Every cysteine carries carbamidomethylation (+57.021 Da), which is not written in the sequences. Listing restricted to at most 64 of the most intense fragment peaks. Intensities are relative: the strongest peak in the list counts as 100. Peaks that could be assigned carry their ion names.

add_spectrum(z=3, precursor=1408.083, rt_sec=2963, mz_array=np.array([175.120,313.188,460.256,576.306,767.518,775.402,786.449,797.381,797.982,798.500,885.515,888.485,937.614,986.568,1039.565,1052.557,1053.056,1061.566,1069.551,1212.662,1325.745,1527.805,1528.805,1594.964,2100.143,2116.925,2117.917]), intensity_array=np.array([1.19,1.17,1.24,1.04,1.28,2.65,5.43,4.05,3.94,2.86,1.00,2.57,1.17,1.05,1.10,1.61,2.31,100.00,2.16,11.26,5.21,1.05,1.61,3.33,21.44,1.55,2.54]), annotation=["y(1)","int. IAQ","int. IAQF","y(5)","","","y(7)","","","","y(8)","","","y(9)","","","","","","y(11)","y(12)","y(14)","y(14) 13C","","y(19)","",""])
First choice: QLGDICVGNVLQPGAGAIMARIAQFLSDIPETVPLSTVNR via the M+1 peak
Estimated confidence: 55%
Could also be: other [45%]
Observed mass: 4221.227 Da (M+1 peak)

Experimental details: Material from Homo sapiens was analysed. Peptide fragmentation: HCD.